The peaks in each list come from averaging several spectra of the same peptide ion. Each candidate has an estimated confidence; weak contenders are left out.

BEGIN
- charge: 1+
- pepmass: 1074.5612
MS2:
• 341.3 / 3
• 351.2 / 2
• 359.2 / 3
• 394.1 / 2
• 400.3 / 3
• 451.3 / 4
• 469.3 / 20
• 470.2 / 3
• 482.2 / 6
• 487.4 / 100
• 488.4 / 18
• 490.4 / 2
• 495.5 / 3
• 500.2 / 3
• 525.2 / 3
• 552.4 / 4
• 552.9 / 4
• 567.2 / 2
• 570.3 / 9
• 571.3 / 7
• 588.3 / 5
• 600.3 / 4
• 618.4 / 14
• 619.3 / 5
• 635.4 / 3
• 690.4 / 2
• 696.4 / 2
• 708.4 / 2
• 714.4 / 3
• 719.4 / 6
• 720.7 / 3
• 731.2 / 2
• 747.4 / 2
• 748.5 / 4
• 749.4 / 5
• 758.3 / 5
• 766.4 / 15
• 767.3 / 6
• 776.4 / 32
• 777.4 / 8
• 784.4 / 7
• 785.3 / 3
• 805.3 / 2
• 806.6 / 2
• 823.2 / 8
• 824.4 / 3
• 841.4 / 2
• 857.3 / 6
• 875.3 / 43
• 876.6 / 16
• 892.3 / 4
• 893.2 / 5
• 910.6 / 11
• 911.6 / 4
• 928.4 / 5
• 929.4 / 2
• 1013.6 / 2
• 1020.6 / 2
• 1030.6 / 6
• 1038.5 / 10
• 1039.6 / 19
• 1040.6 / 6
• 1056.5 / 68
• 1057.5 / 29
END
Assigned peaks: 487.4 [y5]; 618.4 [y6 +M]; 776.4 [y8 +GT]; 875.3 [y9 +V]; 469.3 [y5-H2O]; 570.3 [b6-H2O]; 766.4 [b8-H2O]; 910.6 [b10-H2O]; 1056.5 [precursor-H2O]; 470.2 [y5-H2O+i]; 488.4 [y5+i]; 619.3 [y6+i]; 767.3 [b8-H2O+i]; 777.4 [y8+i]; 911.6 [b10-H2O+i]
Top hit: AQVGTMPVGSK (prob. 0.99)
Mods: none
Formula: C45H79N13O15S
Explained intensity: 60%
Backbone bonds with an ion: 4 of 10
Order not fixed by the main ion series: A1-Q2, G4-T5, P7-K11

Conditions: Sampled organism(s): Escherichia coli. Fragmentation type: CID. Expect fragment mass errors of up to 0.5 m/z.